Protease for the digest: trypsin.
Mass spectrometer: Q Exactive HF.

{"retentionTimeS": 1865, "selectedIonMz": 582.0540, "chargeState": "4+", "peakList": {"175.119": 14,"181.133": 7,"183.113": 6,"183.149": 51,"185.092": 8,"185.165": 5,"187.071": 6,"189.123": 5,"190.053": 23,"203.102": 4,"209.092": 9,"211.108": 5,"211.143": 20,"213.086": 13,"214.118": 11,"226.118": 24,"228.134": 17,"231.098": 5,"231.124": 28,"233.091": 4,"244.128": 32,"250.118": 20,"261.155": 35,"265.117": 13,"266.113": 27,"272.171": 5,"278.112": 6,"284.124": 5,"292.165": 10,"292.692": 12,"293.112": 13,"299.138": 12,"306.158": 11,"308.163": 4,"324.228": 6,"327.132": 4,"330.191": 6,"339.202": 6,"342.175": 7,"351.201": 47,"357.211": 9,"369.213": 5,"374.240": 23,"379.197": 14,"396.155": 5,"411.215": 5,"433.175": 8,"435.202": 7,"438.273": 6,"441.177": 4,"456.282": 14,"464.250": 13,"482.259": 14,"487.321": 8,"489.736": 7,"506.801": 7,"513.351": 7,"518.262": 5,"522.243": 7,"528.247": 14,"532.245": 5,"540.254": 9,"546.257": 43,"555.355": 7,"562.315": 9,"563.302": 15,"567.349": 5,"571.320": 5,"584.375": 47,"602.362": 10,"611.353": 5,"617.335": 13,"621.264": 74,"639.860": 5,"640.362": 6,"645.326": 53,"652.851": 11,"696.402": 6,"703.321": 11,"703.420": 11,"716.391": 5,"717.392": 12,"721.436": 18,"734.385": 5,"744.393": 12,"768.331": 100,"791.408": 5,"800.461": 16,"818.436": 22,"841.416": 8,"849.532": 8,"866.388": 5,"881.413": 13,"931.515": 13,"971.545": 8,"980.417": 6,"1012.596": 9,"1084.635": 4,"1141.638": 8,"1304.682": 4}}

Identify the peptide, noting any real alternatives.
(+42.01)-M(+15.99)DKLVVNYYEYKHPIINK
ID confidence: almost certain, 99%
Other contenders: n/a

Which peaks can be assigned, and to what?
261.155,y2
374.240,y3
487.321,y4
584.375,y5
292.692,y5^2
721.436,y6
849.532,y7
1012.596,y8
506.801,y8^2
1141.638,y9
571.320,y9^2
1304.682,y10
652.851,y10^2
734.385,y11^2
791.408,y12^2
190.053,b1
433.175,b3
546.257,b4
645.326,b5
744.393,b6
244.128,y2-NH3
357.211,y3-NH3
567.349,y5-NH3
562.315,y9-H2O^2
482.259,b4-CH4SO
528.247,b4-H2O
265.117,b4-NH3^2
841.416,b7-NH3
518.262,a4
617.335,a5
324.228,internal-PII
438.273,internal-PIIN
441.177,internal-NYY
456.282,internal-DKLV

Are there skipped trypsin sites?
2, C-terminal to K3 and K12.

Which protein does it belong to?
ARS-binding factor 1 (ABF1, P14164), residues 1 to 18.

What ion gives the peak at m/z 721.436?
The ion at m/z 721.436 is y6, corresponding to the last 6 residues (HPIINK), charge 1+.